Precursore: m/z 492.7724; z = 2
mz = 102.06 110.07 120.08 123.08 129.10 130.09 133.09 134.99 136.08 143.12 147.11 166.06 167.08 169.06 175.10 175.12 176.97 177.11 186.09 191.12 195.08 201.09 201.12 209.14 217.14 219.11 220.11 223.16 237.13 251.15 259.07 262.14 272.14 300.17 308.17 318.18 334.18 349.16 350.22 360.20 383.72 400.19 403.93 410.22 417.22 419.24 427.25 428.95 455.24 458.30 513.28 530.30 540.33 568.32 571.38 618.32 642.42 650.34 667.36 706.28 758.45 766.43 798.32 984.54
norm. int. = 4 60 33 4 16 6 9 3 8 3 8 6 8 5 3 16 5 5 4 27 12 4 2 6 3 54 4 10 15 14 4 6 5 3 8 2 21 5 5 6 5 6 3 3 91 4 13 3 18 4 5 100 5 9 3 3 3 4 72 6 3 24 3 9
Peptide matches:
  FAVHLGANR | 0.99
Mass error: +0.2 ppm
Intensity explained: 80%
Protein: Cytochrome f (petA, P26287)
Position in protein: 191-199
Neutral mass: 983.530 Da
Peaks accounted for:
| m/z | ion |
|---|---|
| 110.07 | H immonium |
| 120.08 | F immonium |
| 175.12 | y1 |
| 186.09 | internal-AN |
| 191.12 | a2 |
| 209.14 | internal-VH-CO |
| 219.11 | b2 |
| 223.16 | internal-HL-CO |
| 237.13 | internal-VH |
| 251.15 | internal-HL |
| 272.14 | y2-NH3 |
| 300.17 | b3-H2O |
| 308.17 | internal-AVH |
| 318.18 | b3 |
| 334.18 | y6 2+ |
| 350.22 | internal-VHL |
| 360.20 | y3 |
| 383.72 | y7 2+ |
| 400.19 | y4-NH3 |
| 417.22 | y4 |
| 419.24 | y8 2+ |
| 427.25 | a4 |
| 455.24 | b4 |
| 513.28 | y5-NH3 |
| 530.30 | y5 |
| 540.33 | a5 |
| 568.32 | b5 |
| 650.34 | y6-NH3 |
| 667.36 | y6 |
| 766.43 | y7 |
| 984.54 | precursor |

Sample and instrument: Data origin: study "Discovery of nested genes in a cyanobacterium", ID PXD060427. The sample analysed here came from Synechocystis sp. PCC 6803. Sample conditions: strain: PCC 6803; material: cells; genotype: wild type with plasmid pVZ322S expressing Slr1079-3xFLAG; treatment: bait: Slr1079-3xFLAG; time: 24 h after rhamnose induction; medium: CD medium (high-density cultivation); extract: anti-FLAG co-immunoprecipitation eluate. Enzyme used for proteolysis: trypsin. Mass spectrometer used: Q Exactive HF. Charge deconvolution was applied to those fragments whose charge was readable.